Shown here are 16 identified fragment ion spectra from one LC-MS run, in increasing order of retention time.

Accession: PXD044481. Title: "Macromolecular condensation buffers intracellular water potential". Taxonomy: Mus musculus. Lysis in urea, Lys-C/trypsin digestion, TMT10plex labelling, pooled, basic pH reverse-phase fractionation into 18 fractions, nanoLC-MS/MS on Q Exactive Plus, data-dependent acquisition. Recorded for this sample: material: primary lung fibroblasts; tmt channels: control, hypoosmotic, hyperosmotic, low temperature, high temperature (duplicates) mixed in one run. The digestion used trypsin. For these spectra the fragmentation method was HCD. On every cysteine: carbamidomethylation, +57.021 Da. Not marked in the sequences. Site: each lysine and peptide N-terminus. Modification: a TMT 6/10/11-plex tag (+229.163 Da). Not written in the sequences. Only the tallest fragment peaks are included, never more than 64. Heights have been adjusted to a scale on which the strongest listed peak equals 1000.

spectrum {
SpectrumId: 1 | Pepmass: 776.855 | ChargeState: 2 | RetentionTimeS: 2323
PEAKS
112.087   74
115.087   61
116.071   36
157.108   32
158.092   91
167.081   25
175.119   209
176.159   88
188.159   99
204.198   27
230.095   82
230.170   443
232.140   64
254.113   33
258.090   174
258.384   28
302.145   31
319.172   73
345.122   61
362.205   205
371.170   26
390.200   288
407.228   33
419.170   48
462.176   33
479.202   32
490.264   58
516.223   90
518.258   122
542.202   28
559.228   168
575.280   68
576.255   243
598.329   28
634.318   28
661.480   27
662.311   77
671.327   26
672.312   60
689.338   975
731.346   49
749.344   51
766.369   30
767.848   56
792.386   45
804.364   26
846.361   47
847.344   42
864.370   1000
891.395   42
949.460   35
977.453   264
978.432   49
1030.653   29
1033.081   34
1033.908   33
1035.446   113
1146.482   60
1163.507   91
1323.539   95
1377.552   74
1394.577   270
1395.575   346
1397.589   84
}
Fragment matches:
y1 +R: 175.119
y2 +G: 232.140
y3 +S: 319.172
y4 +C: 479.202
y5 +P: 576.255
y6 +L: 689.338
y7 +D: 804.364
y8 +S: 891.395
y9 +S: 978.432
y10 +G: 1035.446
y11 +Q: 1163.507
b1 +C: 390.200
b2 +Q: 518.258
b3 +G: 575.280
b4 +S: 662.311
b5 +S: 749.344
b6 +D: 864.370
b7 +L: 977.453
y1-H2O: 157.108
y1-NH3: 158.092
y3-NH3: 302.145
y4-NH3: 462.176
y5-NH3: 559.228
y6-H2O: 671.327
y6-NH3: 672.312
y11-NH3: 1146.482
b6-H2O: 846.361
b6-NH3: 847.344
a1: 362.205
a2: 490.264
a4: 634.318
a7: 949.460
parent-H2O++: 767.848
internal PC-CO: 230.095
internal PC: 258.090
internal PCS: 345.122
imm(R-NH3): 112.087
intact tag: 230.170
Suggested sequence: CQGSSDLPCSGR (secure, 99%)
Explained intensity: 76% | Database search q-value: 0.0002 | Species: Mus musculus

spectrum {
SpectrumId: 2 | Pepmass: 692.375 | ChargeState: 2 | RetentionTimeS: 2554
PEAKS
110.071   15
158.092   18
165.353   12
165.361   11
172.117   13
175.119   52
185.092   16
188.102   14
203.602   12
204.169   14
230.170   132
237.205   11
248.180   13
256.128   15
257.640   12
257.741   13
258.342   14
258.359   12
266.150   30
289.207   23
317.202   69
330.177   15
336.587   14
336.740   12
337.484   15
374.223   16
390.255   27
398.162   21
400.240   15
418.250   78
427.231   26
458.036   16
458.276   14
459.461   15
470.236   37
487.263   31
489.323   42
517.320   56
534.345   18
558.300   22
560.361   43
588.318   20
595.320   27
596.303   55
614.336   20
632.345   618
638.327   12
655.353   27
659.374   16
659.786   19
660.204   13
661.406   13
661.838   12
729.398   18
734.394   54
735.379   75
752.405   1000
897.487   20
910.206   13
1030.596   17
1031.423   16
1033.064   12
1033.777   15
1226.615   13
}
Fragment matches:
y1 +R: 175.119
y5: 487.263
y6 +A: 558.300
y7 +P: 655.353
y8 +P: 752.405
b1 +S: 317.202
b2 +T: 418.250
b3 +V: 517.320
b4 +D: 632.345
b5 +P: 729.398
b7 +PA: 897.487
y1-NH3: 158.092
y5-NH3: 470.236
y7-NH3: 638.327
y8-H2O: 734.394
y8-NH3: 735.379
b2-H2O: 400.240
b4-H2O: 614.336
a1: 289.207
a2: 390.255
a3: 489.323
internal PS: 185.092
internal APS: 256.128
internal PPA: 266.150
intact tag: 230.170
Suggested sequence: STVDPPAPSAGR (secure, 99%)
Explained intensity: 79% | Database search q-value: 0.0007 | Species: Mus musculus

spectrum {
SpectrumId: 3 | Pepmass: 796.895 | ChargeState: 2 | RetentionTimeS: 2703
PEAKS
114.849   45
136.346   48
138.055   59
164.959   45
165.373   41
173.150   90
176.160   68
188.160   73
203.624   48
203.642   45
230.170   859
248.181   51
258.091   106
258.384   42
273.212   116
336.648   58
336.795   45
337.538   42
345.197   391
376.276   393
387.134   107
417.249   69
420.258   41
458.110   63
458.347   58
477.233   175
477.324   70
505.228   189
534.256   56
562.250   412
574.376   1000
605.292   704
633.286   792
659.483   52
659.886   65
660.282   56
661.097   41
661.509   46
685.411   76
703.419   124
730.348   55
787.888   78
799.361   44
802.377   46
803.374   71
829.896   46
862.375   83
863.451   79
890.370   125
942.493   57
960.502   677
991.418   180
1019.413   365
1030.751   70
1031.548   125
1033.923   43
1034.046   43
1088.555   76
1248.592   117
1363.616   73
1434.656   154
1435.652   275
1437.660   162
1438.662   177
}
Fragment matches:
y1 +K: 376.276
y2 +T: 477.324
y3 +P: 574.376
y4 +E: 703.419
y5 +C: 863.451
y6 +P: 960.502
y7 +A: 1031.548
y8 +G: 1088.555
y9 +C: 1248.592
b1 +D: 345.197
b2 +C: 505.228
b3 +G: 562.250
b4 +A: 633.286
b6 +PC: 890.370
b7 +E: 1019.413
y4-H2O: 685.411
y6-H2O: 942.493
a2: 477.233
a3: 534.256
a4: 605.292
a6: 862.375
a7: 991.418
parent-H2O++: 787.888
internal PC: 258.091
internal PCE: 387.134
intact tag: 230.170
Suggested sequence: DCGAPCEPTK (secure, 99%)
Explained intensity: 74% | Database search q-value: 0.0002 | Species: Mus musculus

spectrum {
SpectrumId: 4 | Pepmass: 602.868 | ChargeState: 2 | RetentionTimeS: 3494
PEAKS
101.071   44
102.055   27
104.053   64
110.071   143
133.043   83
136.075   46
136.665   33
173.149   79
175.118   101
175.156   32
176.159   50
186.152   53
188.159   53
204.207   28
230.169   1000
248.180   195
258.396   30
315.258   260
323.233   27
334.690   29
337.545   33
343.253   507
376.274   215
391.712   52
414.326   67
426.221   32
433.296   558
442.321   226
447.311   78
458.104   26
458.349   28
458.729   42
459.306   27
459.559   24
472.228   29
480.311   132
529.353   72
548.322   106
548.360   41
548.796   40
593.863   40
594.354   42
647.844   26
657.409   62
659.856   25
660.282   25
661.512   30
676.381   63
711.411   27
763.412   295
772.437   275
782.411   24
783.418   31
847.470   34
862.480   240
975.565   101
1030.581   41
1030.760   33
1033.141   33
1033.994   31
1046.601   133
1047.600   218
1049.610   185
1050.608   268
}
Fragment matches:
y1 +K: 376.274
y2 +G: 433.296
y3 +D: 548.322
y4 +Q: 676.381
y5 +S: 763.412
y6 +V: 862.480
b1 +L: 343.253
b2 +V: 442.321
b3 +S: 529.353
b4 +Q: 657.409
b5 +D: 772.437
a1: 315.258
a2: 414.326
parent-H2O++: 593.863
parent-NH3++: 594.354
imm(Q): 101.071
intact tag: 230.169
Suggested sequence: LVSQDGK (secure, 99%)
Explained intensity: 58% | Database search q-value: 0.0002 | Species: Mus musculus

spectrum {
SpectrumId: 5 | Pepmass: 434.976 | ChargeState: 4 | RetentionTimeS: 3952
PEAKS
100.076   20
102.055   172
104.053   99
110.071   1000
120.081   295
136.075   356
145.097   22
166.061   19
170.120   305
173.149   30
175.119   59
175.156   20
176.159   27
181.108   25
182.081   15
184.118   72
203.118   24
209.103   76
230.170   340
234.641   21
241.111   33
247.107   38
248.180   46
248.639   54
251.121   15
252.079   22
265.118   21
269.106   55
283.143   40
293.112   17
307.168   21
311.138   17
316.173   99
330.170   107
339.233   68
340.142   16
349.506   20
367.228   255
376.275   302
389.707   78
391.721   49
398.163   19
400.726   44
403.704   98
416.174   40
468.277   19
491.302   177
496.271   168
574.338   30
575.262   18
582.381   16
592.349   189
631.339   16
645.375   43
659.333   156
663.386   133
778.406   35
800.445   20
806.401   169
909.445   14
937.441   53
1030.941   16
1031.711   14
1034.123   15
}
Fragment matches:
y1 +K: 376.275
y2 +D: 491.302
y3 +T: 592.349
y4 +A: 663.386
y5 +H: 800.445
y5++: 400.726
b1 +H: 367.228
b1++: 184.118
b2 +E: 496.271
b2++: 248.639
b3 +Y: 659.333
b3++: 330.170
b4 +F: 806.401
b4++: 403.704
b5 +M: 937.441
y3-H2O: 574.338
y4-H2O: 645.375
y5-H2O++: 391.721
a1: 339.233
a2: 468.277
a3: 631.339
a4: 778.406
a5: 909.445
internal HA-CO: 181.108
internal HA: 209.103
internal MH-CO: 241.111
internal EY-CO: 265.118
internal MH: 269.106
internal YF-CO: 283.143
internal EY: 293.112
internal YF: 311.138
internal MHA: 340.142
internal FMH: 416.174
imm(E): 102.055
imm(M): 104.053
imm(H): 110.071
imm(F): 120.081
imm(Y): 136.075
intact tag: 230.170
Suggested sequence: HEYFMHATDK (secure, 99%)
Explained intensity: 83% | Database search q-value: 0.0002

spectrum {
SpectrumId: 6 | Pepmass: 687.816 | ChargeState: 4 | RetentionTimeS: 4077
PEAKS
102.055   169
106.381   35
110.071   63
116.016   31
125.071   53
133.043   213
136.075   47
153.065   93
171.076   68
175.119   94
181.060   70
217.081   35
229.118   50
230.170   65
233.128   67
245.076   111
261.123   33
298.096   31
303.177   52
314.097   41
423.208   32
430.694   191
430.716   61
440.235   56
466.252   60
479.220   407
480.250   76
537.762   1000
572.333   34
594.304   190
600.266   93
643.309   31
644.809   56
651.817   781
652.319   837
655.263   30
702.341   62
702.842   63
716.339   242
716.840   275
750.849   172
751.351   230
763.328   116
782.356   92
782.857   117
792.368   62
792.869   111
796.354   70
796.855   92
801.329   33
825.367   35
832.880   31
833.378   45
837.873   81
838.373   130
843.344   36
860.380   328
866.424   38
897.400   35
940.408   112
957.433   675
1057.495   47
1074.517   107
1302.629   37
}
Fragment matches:
y1 +R: 175.119
y2 +Q: 303.177
y3 +H: 440.235
y4 +C: 600.266
y5 +Y: 763.328
y6 +P: 860.380
y6++: 430.694
y7 +P: 957.433
y7++: 479.220
y13++: 837.873
b3 +RGE: 572.333
b5++ +QC: 430.716
b6++ +V: 480.250
b7 +D: 1074.517
b7++: 537.762
b8++ +I: 594.304
b9 +D: 1302.629
b9++: 651.817
b10++ +E: 716.339
b11++ +C: 796.354
y3-NH3: 423.208
y7-NH3: 940.408
b7-NH3: 1057.495
b9-NH3++: 643.309
internal DE-CO: 217.081
internal DI: 229.118
internal PY-CO: 233.128
internal DE: 245.076
internal PY: 261.123
internal CH: 298.096
internal PPYCH: 655.263
imm(E): 102.055
imm(H): 110.071
imm(C(cam)): 133.043
imm(Y): 136.075
intact tag: 230.170
b9++ M+1: 652.319
b10++ M+1: 716.840
b11++ M+1: 796.855
y13++ M+1: 838.373
Suggested sequence: RGEQCVDIDECTVPPYCHQR (secure, 99%)
Explained intensity: 81% | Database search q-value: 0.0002 | Species: Mus musculus

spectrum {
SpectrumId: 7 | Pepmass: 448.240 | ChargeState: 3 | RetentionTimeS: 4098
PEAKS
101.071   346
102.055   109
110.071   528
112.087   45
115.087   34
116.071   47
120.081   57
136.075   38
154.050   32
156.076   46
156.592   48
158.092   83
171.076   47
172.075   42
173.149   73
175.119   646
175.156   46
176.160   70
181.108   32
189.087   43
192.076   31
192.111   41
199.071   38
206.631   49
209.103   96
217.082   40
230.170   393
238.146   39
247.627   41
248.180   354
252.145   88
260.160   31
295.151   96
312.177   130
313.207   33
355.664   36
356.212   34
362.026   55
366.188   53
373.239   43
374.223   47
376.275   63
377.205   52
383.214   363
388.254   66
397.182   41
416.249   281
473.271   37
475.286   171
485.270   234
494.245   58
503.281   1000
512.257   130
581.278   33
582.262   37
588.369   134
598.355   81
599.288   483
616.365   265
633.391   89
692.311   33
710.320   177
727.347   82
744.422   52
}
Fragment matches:
y1 +R: 175.119
y2 +H: 312.177
y2++: 156.592
y3 +A: 383.214
y3++: 192.111
y4 +E: 512.257
y5 +S: 599.288
y6 +Q: 727.347
b1 +W: 416.249
b2 +S: 503.281
b3 +L: 616.365
b4 +Q: 744.422
y1-NH3: 158.092
y2-NH3: 295.151
y3-NH3: 366.188
y4-H2O: 494.245
y4-H2O++: 247.627
y5-H2O: 581.278
y5-NH3: 582.262
y6-NH3: 710.320
y6-NH3++: 355.664
b2-H2O: 485.270
b3-H2O: 598.355
a1: 388.254
a2: 475.286
a3: 588.369
internal AH-CO: 181.108
internal SE-CO: 189.087
internal SE-H2O: 199.071
internal AH: 209.103
internal SE: 217.082
imm(Q): 101.071
imm(E): 102.055
imm(H): 110.071
imm(R-NH3): 112.087
intact tag: 230.170
Suggested sequence: WSLQSEAHR (secure, 99%)
Explained intensity: 80% | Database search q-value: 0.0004 | Species: Mus musculus

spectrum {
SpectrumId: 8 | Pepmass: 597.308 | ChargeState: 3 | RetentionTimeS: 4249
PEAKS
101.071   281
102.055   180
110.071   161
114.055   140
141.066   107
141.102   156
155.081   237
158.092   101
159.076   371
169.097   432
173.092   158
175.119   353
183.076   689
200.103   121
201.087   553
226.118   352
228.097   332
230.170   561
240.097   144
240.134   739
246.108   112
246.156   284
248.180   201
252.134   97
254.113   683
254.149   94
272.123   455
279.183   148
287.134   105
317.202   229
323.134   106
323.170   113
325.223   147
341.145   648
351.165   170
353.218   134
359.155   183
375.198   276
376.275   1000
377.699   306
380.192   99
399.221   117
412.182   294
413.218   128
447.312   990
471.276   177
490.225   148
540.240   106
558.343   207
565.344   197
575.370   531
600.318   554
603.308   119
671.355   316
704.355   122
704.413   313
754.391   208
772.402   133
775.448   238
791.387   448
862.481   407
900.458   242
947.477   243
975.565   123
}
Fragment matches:
y1 +R: 175.119
y2 +A: 246.156
y3 +E: 375.198
y4 +D: 490.225
y5 +L: 603.308
y6 +T: 704.355
y7 +S: 791.387
y9 +GV: 947.477
b1 +S: 317.202
b3 +PG: 471.276
b4 +E: 600.318
b5 +A: 671.355
b6 +T: 772.402
b8 +AG: 900.458
y1-NH3: 158.092
b6-H2O: 754.391
internal GEAT: 359.155
imm(E): 102.055
intact tag: 230.170
Suggested sequence: SPGEATAGVSTLDEAR (secure, 99%)
Explained intensity: 27% | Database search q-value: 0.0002 | Species: Mus musculus

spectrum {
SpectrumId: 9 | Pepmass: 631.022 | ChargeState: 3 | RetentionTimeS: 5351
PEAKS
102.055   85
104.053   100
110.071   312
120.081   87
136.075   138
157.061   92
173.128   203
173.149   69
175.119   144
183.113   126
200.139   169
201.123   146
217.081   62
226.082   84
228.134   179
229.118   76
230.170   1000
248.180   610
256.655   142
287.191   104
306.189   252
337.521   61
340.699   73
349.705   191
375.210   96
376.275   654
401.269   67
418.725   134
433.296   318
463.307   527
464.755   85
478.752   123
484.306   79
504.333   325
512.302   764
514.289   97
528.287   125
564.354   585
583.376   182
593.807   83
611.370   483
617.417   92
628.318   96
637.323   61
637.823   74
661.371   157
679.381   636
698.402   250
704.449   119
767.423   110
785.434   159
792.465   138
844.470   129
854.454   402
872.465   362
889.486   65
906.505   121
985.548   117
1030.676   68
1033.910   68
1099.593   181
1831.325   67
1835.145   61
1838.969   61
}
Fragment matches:
y1 +K: 376.275
y2 +S: 463.307
y3 +T: 564.354
y4 +D: 679.381
y5 +L: 792.465
y6 +N: 906.505
b1 +G: 287.191
b3 +PQ: 512.302
b4 +V: 611.370
b5 +S: 698.402
b6 +S: 785.434
b7 +S: 872.465
b8 +L: 985.548
b9 +N: 1099.593
y4-H2O: 661.371
y6-NH3: 889.486
b6-H2O: 767.423
b7-H2O: 854.454
a3: 484.306
a4: 583.376
a7: 844.470
internal SL-CO: 173.128
internal SL-H2O: 183.113
internal QV-CO: 200.139
internal SL: 201.123
internal DT: 217.081
internal QV: 228.134
internal LD: 229.118
intact tag: 230.170
Suggested sequence: GPQVSSSLNLDTSK (secure, 99%)
Explained intensity: 64% | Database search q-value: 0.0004 | Species: Mus musculus

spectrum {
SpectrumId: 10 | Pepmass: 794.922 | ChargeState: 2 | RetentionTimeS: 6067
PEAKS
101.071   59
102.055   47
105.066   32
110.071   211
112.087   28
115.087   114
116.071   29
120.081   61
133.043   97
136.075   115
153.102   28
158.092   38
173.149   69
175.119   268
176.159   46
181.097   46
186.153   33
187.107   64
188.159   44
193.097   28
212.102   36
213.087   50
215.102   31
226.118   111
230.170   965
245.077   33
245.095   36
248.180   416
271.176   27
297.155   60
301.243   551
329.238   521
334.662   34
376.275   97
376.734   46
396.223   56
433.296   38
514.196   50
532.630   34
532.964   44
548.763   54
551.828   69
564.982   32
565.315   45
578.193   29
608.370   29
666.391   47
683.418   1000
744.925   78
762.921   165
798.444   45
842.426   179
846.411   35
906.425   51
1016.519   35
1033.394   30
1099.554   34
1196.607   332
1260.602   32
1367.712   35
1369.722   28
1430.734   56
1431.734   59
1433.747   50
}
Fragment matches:
y1 +R: 175.119
y6: 683.418
y7 +D: 798.444
y9 +MS: 1016.519
y11 +PM(+15.99): 1260.602
b1 +V: 329.238
b6: 906.425
y1-NH3: 158.092
y2-NH3: 271.176
y6-NH3: 666.391
y10-CH4SO: 1099.554
y11-CH4SO: 1196.607
b6-CH4SO: 842.426
a1: 301.243
parent-CH4SO++: 762.921
internal PQA: 297.155
internal PQAV: 396.223
internal PM(+15.99)MSD: 578.193
imm(Q): 101.071
imm(R-NH3): 112.087
intact tag: 230.170
Suggested sequence: VPM(+15.99)MSDPQAVLR (probable, 85%)
Explained intensity: 62% | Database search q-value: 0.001 | Species: Bos taurus

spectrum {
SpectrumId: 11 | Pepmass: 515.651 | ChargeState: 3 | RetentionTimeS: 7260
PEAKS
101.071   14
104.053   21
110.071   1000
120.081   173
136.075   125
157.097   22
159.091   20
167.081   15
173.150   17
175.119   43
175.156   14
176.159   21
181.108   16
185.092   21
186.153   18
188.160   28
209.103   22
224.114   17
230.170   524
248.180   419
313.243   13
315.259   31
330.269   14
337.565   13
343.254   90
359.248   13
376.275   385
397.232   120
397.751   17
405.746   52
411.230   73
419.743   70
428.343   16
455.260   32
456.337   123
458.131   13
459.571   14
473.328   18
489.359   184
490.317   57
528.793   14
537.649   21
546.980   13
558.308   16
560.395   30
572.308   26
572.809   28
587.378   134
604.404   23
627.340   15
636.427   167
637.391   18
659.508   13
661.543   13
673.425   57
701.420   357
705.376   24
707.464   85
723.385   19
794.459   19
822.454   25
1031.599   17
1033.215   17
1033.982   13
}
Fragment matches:
y1 +K: 376.275
y2 +I: 489.359
y3 +F: 636.427
y4 +A: 707.464
b1 +L: 343.254
b2 +L: 456.337
b3 +M: 587.378
b4 +N: 701.420
b5++ +H: 419.743
b6++ +A: 455.260
b7++ +F: 528.793
y1-NH3: 359.248
b5-NH3++: 411.230
a1: 315.259
a2: 428.343
a4: 673.425
internal HA-CO: 181.108
internal HA: 209.103
imm(M): 104.053
imm(H): 110.071
imm(F): 120.081
intact tag: 230.170
Suggested sequence: LLMNHAFIK (secure, 99%)
Explained intensity: 71% | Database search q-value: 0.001 | Species: Mus musculus

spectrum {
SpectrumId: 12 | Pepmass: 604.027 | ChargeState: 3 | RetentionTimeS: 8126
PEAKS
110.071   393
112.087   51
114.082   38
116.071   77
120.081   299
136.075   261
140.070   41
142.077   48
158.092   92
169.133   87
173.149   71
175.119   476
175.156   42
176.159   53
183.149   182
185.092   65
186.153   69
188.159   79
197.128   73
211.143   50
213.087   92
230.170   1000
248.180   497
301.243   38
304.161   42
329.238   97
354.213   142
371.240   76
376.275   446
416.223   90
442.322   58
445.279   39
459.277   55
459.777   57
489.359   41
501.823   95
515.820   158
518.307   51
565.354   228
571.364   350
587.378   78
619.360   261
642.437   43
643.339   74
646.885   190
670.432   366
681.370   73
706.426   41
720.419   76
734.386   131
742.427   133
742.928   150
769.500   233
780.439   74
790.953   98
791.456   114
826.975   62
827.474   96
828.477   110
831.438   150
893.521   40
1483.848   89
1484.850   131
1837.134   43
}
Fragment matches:
y1 +K: 376.275
y4 +GGE: 619.360
y5 +D: 734.386
y6 +P: 831.438
y6++: 416.223
b1 +V: 329.238
b2 +L: 442.322
b3 +E: 571.364
b4 +V: 670.432
b5 +V: 769.500
a1: 301.243
a4: 642.437
intact tag: 230.170
Suggested sequence: VLEVVPLPDGGEK (secure, 99%)
Explained intensity: 36% | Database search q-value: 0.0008 | Species: Mus musculus

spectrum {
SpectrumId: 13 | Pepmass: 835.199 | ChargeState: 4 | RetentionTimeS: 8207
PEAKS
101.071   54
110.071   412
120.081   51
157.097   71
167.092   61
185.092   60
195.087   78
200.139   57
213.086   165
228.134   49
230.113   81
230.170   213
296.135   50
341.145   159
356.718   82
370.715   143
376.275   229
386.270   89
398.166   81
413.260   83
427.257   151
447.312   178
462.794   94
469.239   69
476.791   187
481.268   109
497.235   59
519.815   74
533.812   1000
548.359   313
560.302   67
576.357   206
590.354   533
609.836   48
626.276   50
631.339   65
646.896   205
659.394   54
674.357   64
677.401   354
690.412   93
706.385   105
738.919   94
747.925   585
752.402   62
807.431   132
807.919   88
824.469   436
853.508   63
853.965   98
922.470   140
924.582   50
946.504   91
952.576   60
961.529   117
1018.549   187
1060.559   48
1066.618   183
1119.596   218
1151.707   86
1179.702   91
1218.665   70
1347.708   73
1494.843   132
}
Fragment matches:
y1 +K: 376.275
y2 +A: 447.312
y3 +T: 548.359
y4 +E: 677.401
y5 +F: 824.469
y6 +H: 961.529
y6++: 481.268
y7 +G: 1018.549
y8 +T: 1119.596
y8++: 560.302
y9 +V: 1218.665
y9++: 609.836
y10 +E: 1347.708
y10++: 674.357
y12++ +GV: 752.402
y15++ +PDQ: 922.470
b1 +R: 386.270
b4++ +PQE: 370.715
b5 +L: 853.508
b5++: 427.257
b6 +V: 952.576
b6++: 476.791
b7 +N: 1066.618
b7++: 533.812
b8 +L: 1179.702
b8++: 590.354
b9++ +L: 646.896
b10++ +S: 690.412
b11 +D: 1494.843
b11++: 747.925
b13++ +PD: 853.965
b15++ +QG: 946.504
b17++ +VE: 1060.559
y4-H2O: 659.394
y13-NH3++: 807.919
b11-H2O++: 738.919
a6: 924.582
a8: 1151.707
internal GV: 157.097
internal GH-CO: 167.092
internal DP-CO: 185.092
internal GH: 195.087
internal NL-CO: 200.139
internal DP: 213.086
internal NL: 228.134
internal TGH: 296.135
internal PDQ: 341.145
internal PDQG: 398.166
internal PDQGV: 497.235
internal PDQGVE: 626.276
imm(Q): 101.071
imm(H): 110.071
imm(F): 120.081
intact tag: 230.170
Suggested sequence: RPQELVNLLSDPDQGVEVTGHFETAK (secure, 99%)
Explained intensity: 90% | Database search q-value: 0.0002 | Species: Bos taurus

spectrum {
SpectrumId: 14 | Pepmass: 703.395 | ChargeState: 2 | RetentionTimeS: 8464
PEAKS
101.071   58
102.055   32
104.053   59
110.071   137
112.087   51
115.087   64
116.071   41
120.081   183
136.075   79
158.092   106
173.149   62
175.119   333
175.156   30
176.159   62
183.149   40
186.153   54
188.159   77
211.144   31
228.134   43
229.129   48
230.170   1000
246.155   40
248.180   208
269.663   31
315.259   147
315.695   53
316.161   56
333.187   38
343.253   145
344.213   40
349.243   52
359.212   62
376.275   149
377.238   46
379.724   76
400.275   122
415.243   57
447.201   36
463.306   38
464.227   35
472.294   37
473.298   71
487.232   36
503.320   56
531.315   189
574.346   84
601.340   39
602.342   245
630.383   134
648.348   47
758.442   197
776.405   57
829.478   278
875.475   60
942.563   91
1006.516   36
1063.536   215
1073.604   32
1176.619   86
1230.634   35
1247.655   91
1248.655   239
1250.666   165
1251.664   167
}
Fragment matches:
y1 +R: 175.119
y2 +A: 246.155
y3 +S: 333.187
y4 +M: 464.227
y6 +AI: 648.348
y7 +Q: 776.405
y8 +V: 875.475
y9 +M: 1006.516
y10 +G: 1063.536
b1 +L: 343.253
b2 +G: 400.275
b3 +M: 531.315
b4 +V: 630.383
b5 +Q: 758.442
b6 +A: 829.478
b7 +I: 942.563
b8 +M: 1073.604
y1-NH3: 158.092
y2-NH3: 229.129
y3-NH3: 316.161
y4-NH3: 447.201
a1: 315.259
a3: 503.320
imm(Q): 101.071
imm(M): 104.053
imm(R-NH3): 112.087
intact tag: 230.170
Suggested sequence: LGMVQAIMSAR (secure, 99%)
Explained intensity: 55% | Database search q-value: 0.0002 | Species: Mus musculus

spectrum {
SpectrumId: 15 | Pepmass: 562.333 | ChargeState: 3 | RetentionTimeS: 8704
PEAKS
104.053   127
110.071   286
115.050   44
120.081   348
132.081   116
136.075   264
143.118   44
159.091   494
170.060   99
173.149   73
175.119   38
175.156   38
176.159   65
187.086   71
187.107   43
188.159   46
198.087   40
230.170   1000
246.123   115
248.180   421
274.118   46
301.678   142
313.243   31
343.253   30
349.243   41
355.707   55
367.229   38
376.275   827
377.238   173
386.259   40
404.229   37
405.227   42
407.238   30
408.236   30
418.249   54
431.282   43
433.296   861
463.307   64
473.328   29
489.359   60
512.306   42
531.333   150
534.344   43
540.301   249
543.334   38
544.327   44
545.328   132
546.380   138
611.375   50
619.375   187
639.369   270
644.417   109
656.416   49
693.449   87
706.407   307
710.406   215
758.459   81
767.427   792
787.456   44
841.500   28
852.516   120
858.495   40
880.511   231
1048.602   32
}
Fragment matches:
y1 +K: 376.275
y2 +G: 433.296
y3 +W: 619.375
y4 +S: 706.407
b1 +F: 377.238
b2 +Y: 540.301
b3 +V: 639.369
b4 +A: 710.406
b5 +G: 767.427
b6 +L: 880.511
y3-NH3++: 301.678
b8-H2O: 1048.602
a1: 349.243
a2: 512.306
a3: 611.375
a6: 852.516
internal VS: 187.107
internal SW-CO: 246.123
internal SW: 274.118
imm(F): 120.081
imm(Y): 136.075
imm(W): 159.091
intact tag: 230.170
Suggested sequence: FYVAGLVSWGK (secure, 99%)
Explained intensity: 69% | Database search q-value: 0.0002

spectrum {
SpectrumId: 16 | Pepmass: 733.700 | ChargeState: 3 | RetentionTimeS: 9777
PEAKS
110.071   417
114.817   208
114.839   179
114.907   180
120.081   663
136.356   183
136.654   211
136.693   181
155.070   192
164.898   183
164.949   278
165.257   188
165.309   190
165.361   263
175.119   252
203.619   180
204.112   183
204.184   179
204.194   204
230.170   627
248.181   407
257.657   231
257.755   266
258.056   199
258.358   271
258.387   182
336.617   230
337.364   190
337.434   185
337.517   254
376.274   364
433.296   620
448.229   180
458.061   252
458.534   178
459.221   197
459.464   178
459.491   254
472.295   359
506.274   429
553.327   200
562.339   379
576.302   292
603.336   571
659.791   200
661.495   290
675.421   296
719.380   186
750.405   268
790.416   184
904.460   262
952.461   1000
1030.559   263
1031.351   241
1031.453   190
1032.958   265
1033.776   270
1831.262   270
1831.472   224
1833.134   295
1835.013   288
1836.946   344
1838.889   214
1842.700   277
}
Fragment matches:
y1 +R: 175.119
y3 +SW: 448.229
y6 +ATV: 719.380
y7 +A: 790.416
y8 +N: 904.460
b2 +EI: 472.295
b3 +M: 603.336
b4 +F: 750.405
b6 +SD: 952.461
b15: 1838.889
imm(F): 120.081
intact tag: 230.170
Suggested sequence: EIMFSDITENAATVSWR (secure, 99%)
Explained intensity: 27% | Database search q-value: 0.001 | Species: Mus musculus